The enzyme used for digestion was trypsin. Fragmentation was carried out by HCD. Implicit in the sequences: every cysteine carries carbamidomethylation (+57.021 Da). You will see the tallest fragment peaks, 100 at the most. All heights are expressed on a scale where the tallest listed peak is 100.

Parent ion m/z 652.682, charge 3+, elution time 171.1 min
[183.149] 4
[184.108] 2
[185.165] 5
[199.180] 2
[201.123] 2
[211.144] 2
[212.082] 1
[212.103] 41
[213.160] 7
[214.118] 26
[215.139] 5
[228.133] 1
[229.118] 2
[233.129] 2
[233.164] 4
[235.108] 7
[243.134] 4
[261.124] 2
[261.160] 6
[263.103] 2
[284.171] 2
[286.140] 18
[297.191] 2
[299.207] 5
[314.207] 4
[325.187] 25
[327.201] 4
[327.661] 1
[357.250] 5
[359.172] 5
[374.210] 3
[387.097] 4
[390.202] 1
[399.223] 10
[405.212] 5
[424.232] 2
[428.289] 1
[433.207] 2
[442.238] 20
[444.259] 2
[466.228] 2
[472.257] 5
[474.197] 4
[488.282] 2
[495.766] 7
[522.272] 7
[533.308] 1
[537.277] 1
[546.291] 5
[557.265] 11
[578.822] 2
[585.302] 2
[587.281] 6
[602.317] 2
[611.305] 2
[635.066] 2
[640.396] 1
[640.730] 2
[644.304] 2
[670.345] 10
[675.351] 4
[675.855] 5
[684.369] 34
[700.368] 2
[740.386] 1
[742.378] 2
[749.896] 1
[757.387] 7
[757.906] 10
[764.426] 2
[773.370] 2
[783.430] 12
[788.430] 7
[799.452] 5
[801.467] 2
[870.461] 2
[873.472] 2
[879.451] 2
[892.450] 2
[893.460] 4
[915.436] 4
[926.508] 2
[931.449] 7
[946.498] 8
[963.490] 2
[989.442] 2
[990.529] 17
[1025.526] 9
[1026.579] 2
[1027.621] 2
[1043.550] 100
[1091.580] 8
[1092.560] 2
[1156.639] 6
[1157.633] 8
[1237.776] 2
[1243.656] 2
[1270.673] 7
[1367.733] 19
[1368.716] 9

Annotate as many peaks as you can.
284.171 [y(2)]; 557.265 [y(5)]; 670.345 [y(6)]; 783.430 [y(7)]; 946.498 [y(8)]; 1043.550 [y(9)]; 522.272 [y(9) 2+]; 1156.639 [y(10)]; 578.822 [y(10) 2+]; 1270.673 [y(11)]; 1367.733 [y(12)]; 684.369 [y(12) 2+]; 757.906 [y(13) 2+]; 214.118 [b(2)]; 327.201 [b(3)]; 184.108 [y(3)-H2O 2+]; 424.232 [y(4)-H2O]; 1025.526 [y(9)-H2O]; 675.351 [y(12)-H2O 2+]; 675.855 [y(12)-NH3 2+]; 299.207 [a(3)]; 183.149 [LP-CO internal]; 201.123 [LD-CO internal]; 211.144 [LP internal]; 212.103 [PN internal]; 228.133 [NL internal]; 229.118 [LD internal]; 233.129 [PY-CO internal]; 235.108 [DF-CO internal]; 261.124 [PY internal]; 263.103 [DF internal]; 286.140 [GLD internal]; 325.187 [PNL internal]; 359.172 [FPN internal]; 374.210 [LPY internal]; 399.223 [LIDG internal]; 433.207 [GLDF internal]; 472.257 [FPNL internal]; 474.197 [DFPN internal]; 585.302 [PNLPY internal]; 602.317 [PYLID internal]; 1157.633 [y(10) 13C]

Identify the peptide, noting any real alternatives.
* [Carbamyl]-LGLDFPNLPYLIDGTHK (0.99)